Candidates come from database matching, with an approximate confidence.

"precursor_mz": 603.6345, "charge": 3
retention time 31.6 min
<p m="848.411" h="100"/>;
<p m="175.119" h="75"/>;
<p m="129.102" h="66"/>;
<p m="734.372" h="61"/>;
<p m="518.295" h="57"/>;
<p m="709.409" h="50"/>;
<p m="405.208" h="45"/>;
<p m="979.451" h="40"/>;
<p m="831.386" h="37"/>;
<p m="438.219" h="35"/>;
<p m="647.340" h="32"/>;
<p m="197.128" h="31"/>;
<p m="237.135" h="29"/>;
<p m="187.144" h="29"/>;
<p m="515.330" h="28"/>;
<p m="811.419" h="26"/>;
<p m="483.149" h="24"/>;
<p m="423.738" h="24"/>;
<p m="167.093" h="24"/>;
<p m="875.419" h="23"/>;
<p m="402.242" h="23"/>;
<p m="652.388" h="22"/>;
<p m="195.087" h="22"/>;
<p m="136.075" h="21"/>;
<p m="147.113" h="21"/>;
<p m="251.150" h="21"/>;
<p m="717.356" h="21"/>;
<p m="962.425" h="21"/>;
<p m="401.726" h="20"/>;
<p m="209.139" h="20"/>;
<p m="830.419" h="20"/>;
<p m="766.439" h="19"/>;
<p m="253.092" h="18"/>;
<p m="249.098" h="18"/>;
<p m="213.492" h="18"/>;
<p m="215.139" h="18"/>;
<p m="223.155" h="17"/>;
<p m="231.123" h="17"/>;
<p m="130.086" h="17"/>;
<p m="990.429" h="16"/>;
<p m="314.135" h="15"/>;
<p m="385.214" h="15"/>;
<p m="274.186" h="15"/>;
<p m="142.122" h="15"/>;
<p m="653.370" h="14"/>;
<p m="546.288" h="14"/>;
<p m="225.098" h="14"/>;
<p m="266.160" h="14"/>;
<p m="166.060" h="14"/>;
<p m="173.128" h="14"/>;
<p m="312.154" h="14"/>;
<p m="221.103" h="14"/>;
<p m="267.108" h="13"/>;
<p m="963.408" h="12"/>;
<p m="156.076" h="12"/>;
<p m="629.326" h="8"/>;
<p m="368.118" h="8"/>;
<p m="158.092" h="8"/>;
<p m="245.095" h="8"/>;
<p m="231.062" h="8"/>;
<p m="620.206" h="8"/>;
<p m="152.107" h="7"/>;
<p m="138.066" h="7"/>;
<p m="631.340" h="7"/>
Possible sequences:
- KKM[Oxidation]PSEIMNSELTER (0.99)
Mods: oxidation on M3 | Elemental formula: C74H129N21O27S2 | Backbone bonds with an ion: 10 of 14 | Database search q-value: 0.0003 | Observed mass: 1807.882 Da | Stretches of unproven order: M3-P4, S5-E6, T13-E14
Assignments:
129.102: b2²⁺
158.092: y1-NH3
175.119: y1
251.150: b4²⁺
314.135: PSE internal
405.208: y3
518.295: y4
629.326: y5-H2O
647.340: y5
717.356: b6
734.372: y6
831.386: y7-NH3
848.411: y7
962.425: y8-NH3
979.451: y8

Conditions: The sample derives from Dreissena polymorpha. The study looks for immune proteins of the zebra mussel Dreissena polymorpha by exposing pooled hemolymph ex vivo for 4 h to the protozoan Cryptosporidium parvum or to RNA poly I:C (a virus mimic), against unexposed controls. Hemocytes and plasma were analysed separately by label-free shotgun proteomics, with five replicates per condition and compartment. Enzyme: trypsin. Spectra from Q Exactive HF.